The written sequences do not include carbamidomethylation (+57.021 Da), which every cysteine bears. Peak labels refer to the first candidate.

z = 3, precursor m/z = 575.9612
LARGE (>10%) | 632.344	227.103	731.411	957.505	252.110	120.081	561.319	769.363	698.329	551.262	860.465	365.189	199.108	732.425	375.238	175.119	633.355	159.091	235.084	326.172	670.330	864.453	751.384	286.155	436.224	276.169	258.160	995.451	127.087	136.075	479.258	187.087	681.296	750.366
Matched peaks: 175.119 y1+; 276.169 y2+; 375.238 y3+; 561.319 y4+; 632.344 y5+; 731.411 y6+; 860.465 y7+; 957.505 y8+; 479.258 y8++; 252.110 b2+; 365.189 b3+; 436.224 b4+; 551.262 b5+; 698.329 b6+; 769.363 b7+; 995.451 b9+; 258.160 y2-H2O+; 235.084 b2-NH3+; 681.296 b6-NH3+; 670.330 a6+; 199.108 int(PE-CO); 227.103 int(PE); 286.155 int(WV); 326.172 int(PEV); 120.081 immonium F; 159.091 immonium W
Proposed sequence: NHIADFAPEVAWVTR (confidence 99%)
Modified residues: none | Formula: C79H116N22O22 | Calculated monoisotopic mass: 1724.8635 Da | Explained intensity: 89% | Bond coverage: 13 of 14 | Order not fixed by the main ion series: N1-H2

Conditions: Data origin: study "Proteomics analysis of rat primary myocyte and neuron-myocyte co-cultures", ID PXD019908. In terms of species, the sample is from Rattus norvegicus. The sample: material: neonatal cardiomyocyte and sympathetic neuron co-culture cells; treatment: co-culture with sympathetic stellate neurons. Digestion of the proteins employed trypsin. Spectrometer: Q Exactive.